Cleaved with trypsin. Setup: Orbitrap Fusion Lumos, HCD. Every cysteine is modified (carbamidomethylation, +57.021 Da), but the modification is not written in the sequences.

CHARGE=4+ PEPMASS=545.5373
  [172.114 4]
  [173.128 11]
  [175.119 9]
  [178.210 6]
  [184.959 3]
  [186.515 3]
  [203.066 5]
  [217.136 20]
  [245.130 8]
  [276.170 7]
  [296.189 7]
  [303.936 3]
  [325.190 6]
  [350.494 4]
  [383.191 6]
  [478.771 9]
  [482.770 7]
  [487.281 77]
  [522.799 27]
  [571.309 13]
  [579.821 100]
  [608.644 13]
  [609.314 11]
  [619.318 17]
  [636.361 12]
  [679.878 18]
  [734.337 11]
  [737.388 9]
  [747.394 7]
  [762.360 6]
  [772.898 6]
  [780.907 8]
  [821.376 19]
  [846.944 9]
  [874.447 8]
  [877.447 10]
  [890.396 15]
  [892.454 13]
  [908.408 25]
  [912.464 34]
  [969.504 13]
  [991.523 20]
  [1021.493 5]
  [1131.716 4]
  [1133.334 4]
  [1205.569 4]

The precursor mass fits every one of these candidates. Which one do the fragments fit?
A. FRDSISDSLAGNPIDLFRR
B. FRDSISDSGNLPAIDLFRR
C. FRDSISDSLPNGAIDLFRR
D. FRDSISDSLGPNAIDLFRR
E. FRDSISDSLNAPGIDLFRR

E - FRDSISDSLNAPGIDLFRR.

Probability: 0.99
Marked peaks:
m/z 175.12: y1
m/z 296.19: y4++
m/z 487.28: y8++
m/z 325.19: y8+++
m/z 522.80: y9++
m/z 579.82: y10++
m/z 636.36: y11++
m/z 679.88: y12++
m/z 737.39: y13++
m/z 780.91: y14++
m/z 619.32: b5
m/z 821.38: b7
m/z 908.41: b8
m/z 1021.49: b9
m/z 478.77: y8-NH3++
m/z 571.31: y10-NH3++
m/z 890.40: b8-H2O
m/z 203.07: DS internal
m/z 383.19: PGID internal